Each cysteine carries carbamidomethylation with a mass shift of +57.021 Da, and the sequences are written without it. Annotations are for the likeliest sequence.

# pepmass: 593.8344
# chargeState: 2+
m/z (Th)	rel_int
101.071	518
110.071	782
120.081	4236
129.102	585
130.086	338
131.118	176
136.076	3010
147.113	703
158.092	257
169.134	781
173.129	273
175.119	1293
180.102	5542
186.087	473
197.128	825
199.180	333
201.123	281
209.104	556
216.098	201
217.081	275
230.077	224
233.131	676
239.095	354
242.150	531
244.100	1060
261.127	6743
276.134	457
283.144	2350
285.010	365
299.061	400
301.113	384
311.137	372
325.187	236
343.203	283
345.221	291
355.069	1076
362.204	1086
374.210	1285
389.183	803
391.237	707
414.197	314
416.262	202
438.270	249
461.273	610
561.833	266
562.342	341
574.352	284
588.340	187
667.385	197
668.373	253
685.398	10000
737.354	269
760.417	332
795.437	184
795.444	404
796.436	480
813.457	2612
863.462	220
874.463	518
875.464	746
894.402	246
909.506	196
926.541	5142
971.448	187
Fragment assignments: 175.12 = y1 +R; 345.22 = y3 +AV; 416.26 = y4 +A; 588.34 = y6 +TA; 685.40 = y7 +P; 343.20 = y7++; 813.46 = y8 +Q; 926.54 = y9 +I; 261.13 = b2 +IM[Oxidation]; 374.21 = b3 +I; 158.09 = y1-NH3; 667.39 = y7-H2O; 668.37 = y7-NH3; 795.44 = y8-H2O; 796.44 = y8-NH3; 909.51 = y9-NH3; 197.13 = b2-CH4SO; 438.27 = b4-CH4SO; 233.13 = a2; 561.83 = prec-CH4SO++; 242.15 = int(IQ); 389.18 = int(M[Oxidation]IQ); 101.07 = imm(Q)
Proposed sequence: IM[Oxidation]IQPTAAAVR
Estimated confidence: 0.99
PTMs: oxidation on M2; Calculated monoisotopic mass: 1185.6540 Da; Precursor error: +0.2 ppm; Matched intensity: 51%; From protein: Transporter (slc6a1b, Q5U3E5); Taxon: Danio rerio; Observed mass: 1185.654 Da; Stretches of unproven order: I1-M2, T6-A7, A9-V10

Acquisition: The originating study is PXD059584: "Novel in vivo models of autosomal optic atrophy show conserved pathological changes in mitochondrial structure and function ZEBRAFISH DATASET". The sample was taken from Danio rerio. Conditions of this sample: material: larval heads. Digestion of the proteins employed trypsin. MS instrument: Q Exactive. These are deconvoluted peaks, so an ion of higher charge, the precursor included, can appear at its 1+ m/z.